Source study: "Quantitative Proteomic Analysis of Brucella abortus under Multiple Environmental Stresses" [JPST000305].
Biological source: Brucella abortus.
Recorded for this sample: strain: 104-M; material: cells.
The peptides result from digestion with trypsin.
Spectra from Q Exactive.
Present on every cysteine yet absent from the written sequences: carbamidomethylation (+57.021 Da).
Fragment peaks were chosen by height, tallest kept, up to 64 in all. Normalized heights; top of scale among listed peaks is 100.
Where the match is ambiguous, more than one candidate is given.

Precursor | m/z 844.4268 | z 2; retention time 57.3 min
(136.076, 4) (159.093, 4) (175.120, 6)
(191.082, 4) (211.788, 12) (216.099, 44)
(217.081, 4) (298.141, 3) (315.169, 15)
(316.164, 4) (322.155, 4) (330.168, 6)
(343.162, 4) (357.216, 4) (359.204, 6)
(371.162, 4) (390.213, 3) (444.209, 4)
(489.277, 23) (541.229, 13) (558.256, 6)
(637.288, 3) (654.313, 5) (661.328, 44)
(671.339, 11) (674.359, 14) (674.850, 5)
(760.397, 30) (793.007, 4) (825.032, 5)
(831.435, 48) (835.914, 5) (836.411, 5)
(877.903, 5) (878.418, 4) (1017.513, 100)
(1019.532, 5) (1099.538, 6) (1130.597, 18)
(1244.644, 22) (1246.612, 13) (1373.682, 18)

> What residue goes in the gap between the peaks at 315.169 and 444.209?
The gap amounts to 129.040; the matching residue is glutamate (E) at residue mass 129.043.

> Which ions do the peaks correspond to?
y1 +R = 175.120; y3 +TN = 390.213; y4 +V = 489.277; y6 +GD = 661.328; y7 +V = 760.397; y8 +A = 831.435; y9 +W = 1017.513; y10 +I = 1130.597; y11 +N = 1244.644; y12 +E = 1373.682; b2 +TN = 216.099; b3 +V = 315.169; b4 +E = 444.209; b5 +N = 558.256; b6 +I = 671.339; b3-NH3 = 298.141; b5-NH3 = 541.229; b6-NH3 = 654.313; precursor-NH3 2+ = 835.914; internal-NVE = 343.162; imm. W = 159.093; precursor-NH3 2+ M+1 = 836.411

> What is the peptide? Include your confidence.
- TNVENIWAVGDVTNR: confident

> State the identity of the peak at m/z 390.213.
The peak at m/z 390.213 is the ion y3, which here means the last 3 residues (TNR), charge 1+.